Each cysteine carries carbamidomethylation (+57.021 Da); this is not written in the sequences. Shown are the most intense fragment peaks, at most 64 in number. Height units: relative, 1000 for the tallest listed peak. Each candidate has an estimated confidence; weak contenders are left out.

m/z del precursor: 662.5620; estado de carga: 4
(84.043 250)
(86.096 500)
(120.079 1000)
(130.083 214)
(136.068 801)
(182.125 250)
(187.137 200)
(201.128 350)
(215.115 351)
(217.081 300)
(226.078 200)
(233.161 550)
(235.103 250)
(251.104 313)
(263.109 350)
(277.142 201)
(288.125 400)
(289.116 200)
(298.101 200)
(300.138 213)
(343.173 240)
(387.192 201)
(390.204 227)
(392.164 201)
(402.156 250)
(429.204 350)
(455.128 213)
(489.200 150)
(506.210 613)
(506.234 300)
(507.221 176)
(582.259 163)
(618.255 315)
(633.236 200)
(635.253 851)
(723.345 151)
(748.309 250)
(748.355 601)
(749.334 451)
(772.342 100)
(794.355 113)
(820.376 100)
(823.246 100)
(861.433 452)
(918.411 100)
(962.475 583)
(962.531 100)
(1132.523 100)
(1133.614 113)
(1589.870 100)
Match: FIEADFAQVDYTDAVTILENCGR
Assignment confidence: strong, 90%
Mods: only the fixed ones
Chemical formula: C116H175N29O40S
Calculated monoisotopic mass: 2646.2272 Da
Error: -3.1 ppm
Bonds covered: 8 of 22
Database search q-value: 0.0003
Annotation: 392.16 is y3+ +CGR; 506.21 is y4+ +N; 635.25 is y5+ +E; 748.36 is y6+ +L; 861.43 is y7+ +I; 962.48 is y8+ +T; 390.20 is b3+ +FIE; 723.35 is b6+ +ADF; 215.12 is y2-NH3+; 233.16 is a2+; 217.08 is internal-TD; 387.19 is internal-TDAV; 86.10 is imm(L/I); 120.08 is imm(F)

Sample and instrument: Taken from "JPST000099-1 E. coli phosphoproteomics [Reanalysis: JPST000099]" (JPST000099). The sample was sourced from Escherichia coli. Sample conditions: extract: phosphopeptide enrichment. Proteins were digested with trypsin. Acquired on TripleTOF 5600.